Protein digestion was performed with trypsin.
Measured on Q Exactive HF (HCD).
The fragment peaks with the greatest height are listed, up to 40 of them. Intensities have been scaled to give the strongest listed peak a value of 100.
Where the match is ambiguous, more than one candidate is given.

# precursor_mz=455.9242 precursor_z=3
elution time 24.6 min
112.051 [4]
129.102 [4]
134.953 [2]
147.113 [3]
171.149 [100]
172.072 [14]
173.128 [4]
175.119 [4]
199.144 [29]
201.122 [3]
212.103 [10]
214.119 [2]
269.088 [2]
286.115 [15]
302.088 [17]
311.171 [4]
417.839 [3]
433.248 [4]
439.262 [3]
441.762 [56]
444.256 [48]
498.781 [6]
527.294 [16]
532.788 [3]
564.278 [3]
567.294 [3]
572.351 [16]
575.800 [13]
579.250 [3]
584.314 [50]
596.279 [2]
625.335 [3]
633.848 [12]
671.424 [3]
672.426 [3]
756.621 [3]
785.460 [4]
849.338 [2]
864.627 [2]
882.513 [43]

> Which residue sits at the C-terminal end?
Arginine, written R.

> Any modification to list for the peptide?
The answer is no.

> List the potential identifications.
VVNGNPNVKPATR [0.99]

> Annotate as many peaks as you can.
175.12 -> y1 +R; 444.26 -> y4 +PAT; 572.35 -> y5 +K; 671.42 -> y6 +V; 785.46 -> y7 +N; 882.51 -> y8 +P; 441.76 -> y8^2+; 498.78 -> y9^2+ +N; 527.29 -> y10^2+ +G; 584.31 -> y11^2+ +N; 633.85 -> y12^2+ +V; 199.14 -> b2 +VV; 214.12 -> y4-17^2+; 433.25 -> y8-17^2+; 575.80 -> y11-17^2+; 625.34 -> y12-17^2+; 564.28 -> b6-17; 171.15 -> a2; 172.07 -> int NG; 212.10 -> int NP; 286.12 -> int NGN; 311.17 -> int PNV